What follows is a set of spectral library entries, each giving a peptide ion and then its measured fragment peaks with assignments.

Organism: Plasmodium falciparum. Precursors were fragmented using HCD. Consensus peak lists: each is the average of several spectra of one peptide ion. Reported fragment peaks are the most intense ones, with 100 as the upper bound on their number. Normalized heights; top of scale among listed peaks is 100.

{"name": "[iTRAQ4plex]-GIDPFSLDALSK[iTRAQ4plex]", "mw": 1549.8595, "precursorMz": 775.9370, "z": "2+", "peakList": {"110.071": 2,"130.064": 2,"136.076": 4,"145.108": [5, "intact tag"],"167.081": 1,"174.133": 3,"175.119": 3,"202.129": [6, "b1"],"217.133": [2, "int(PF-CO)"],"219.113": 1,"245.128": [1, "int(PF)"],"246.192": 1,"287.220": [4, "a2"],"291.215": [15, "y1"],"292.177": 1,"305.140": 1,"314.150": 1,"315.214": [8, "b2"],"332.241": 4,"358.258": 2,"360.236": [1, "y2-H2O"],"378.247": [14, "y2"],"388.232": 1,"402.246": [2, "a3"],"404.299": 5,"405.258": 3,"406.220": 6,"417.246": 5,"418.203": 1,"418.225": 1,"420.258": 1,"428.239": 6,"430.242": [100, "b3"],"454.277": 1,"474.269": 3,"489.773": 1,"491.309": 8,"491.335": [4, "y3"],"495.770": 2,"517.297": 3,"518.344": 2,"519.305": 7,"527.294": [1, "b4"],"542.263": 1,"552.794": 1,"560.269": [2, "int(PFSLD)"],"560.364": 1,"562.368": [19, "y4"],"567.364": 1,"574.402": 2,"586.296": 1,"604.307": 1,"615.240": 1,"618.361": 1,"625.818": 1,"631.314": [1, "int(PFSLDA)"],"632.319": 6,"645.843": 1,"646.369": [1, "a5"],"654.852": 1,"662.325": 3,"665.410": 3,"674.364": [1, "b5"],"677.394": [7, "y5"],"689.378": 1,"697.342": 1,"709.369": 2,"719.352": 1,"733.349": 3,"743.388": [1, "b6-H2O"],"758.361": 1,"766.942": 1,"790.479": [3, "y6"],"805.384": 3,"877.515": [4, "y7"],"946.451": 2,"978.537": 6,"989.508": [2, "b8"],"1017.482": 1,"1024.580": [1, "y8"],"1031.479": 10,"1121.631": [10, "y9"]}}
Estimated confidence: very strong, 99%